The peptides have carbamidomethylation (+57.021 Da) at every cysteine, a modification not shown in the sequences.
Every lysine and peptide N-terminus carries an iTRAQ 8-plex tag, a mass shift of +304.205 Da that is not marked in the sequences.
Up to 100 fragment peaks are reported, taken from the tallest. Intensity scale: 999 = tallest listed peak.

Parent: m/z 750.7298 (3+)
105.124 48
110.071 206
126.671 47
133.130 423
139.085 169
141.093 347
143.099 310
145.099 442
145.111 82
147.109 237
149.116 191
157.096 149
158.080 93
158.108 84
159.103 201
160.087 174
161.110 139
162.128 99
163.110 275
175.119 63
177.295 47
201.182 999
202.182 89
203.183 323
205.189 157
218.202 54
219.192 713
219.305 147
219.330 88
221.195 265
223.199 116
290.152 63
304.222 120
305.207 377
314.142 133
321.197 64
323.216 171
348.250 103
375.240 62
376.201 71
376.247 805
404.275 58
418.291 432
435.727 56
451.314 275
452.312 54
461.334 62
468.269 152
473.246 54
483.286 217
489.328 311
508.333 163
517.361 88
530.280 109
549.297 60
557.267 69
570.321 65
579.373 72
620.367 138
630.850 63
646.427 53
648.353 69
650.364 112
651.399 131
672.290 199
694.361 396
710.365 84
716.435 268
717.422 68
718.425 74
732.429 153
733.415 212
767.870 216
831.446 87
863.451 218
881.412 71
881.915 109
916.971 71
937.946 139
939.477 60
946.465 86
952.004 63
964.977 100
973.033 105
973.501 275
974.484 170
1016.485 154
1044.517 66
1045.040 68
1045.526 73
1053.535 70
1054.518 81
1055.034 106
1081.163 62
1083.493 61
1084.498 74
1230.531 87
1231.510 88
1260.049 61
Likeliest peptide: AIMAGN(deam)GIRDDDHAGK
Match confidence: almost certain, 98%
Mods: deamidation on N6; Error: -0.4 ppm; Backbone bonds with an ion: 10 of 15; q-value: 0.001; Protein: Gelsolin (C7M84_011321, A0A3R7MUZ7); Species: Penaeus vannamei; Stretches of unproven order: A4-N6, G7-D10
Marked peaks:
110.071 imm H
348.250 a1+
376.247 b1+
451.314 y1+
461.334 a2+
489.328 b2+
508.333 y2+
579.373 y3+
620.367 b3+
694.361 y10++
710.365 b11++
716.435 y4+
767.870 b12++
831.446 y5+
863.451 b6+
881.412 y14++
881.915 y14++ 13C
937.946 y15++
946.465 y6+

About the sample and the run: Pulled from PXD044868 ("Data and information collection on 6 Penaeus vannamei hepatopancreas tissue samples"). Species: Penaeus vannamei. Conditions of this sample: material: hepatopancreas; treatment: white spot syndrome virus infection; time: 12 h post infection. enzyme=trypsin. Spectra from Q Exactive HF.